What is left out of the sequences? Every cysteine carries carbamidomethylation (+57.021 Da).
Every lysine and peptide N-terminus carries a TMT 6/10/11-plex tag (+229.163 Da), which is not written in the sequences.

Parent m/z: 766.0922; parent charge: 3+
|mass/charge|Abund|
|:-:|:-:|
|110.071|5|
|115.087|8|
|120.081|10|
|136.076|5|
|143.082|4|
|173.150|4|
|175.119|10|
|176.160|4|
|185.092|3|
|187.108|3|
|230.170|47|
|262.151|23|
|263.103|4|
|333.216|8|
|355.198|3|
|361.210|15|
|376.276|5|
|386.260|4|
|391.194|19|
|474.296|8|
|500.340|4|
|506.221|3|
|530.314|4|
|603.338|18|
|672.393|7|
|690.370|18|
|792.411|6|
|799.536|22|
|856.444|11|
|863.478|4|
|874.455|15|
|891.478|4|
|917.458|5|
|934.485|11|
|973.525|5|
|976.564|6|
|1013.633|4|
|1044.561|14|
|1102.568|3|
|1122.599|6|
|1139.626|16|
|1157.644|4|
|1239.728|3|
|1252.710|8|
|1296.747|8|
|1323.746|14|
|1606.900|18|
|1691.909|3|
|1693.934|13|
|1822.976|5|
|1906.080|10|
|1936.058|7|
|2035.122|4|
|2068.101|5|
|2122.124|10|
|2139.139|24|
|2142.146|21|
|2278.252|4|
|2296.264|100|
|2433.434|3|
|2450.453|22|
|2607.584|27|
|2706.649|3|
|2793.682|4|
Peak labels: y1 (175.119); y2 (262.151); y3 (391.194); y4 (506.221); y5 (863.478); y6 (976.564); y7 (1139.626); y8 (1252.710); y9 (1323.746); y12 (1606.900); y13 (1693.934); y14 (1822.976); y15 (1936.058); b1 (361.210); b2 (474.296); b3 (603.338); b4 (690.370); b6 (874.455); b7 (973.525); b8 (1044.561); b9 (1157.644); b13 (1906.080); b14 (2035.122); y7-NH3 (1122.599); b6-H2O (856.444); a1 (333.216); p (2296.264); int SP (185.092); int SV (187.108); int PSVA (355.198); Imm-Y (136.076); whole tag (230.170)
Candidate: MLESPSVAIYIKDESR
Est. probability: 99%
Modifications: only the fixed ones | Formula: C96[13C]8H172N22[15N]2O31S | Matched intensity: 64% | Cleavages seen: 14 of 15 | Species: Homo sapiens | Precursor neutral mass: 2295.255 Da | Order taken from the database: P5-S6

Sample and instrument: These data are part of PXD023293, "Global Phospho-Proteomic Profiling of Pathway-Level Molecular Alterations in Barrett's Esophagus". Species of origin: Homo sapiens. Recorded for this sample: material: esophageal biopsy; multiplexed: Barrett's esophagus, paired adjacent normal and non-Barrett's control biopsies. Digested with trypsin. MS/MS acquired on Q Exactive HF-X. Fragment m/z values are singly charged equivalents where a charge could be assigned, and as recorded otherwise.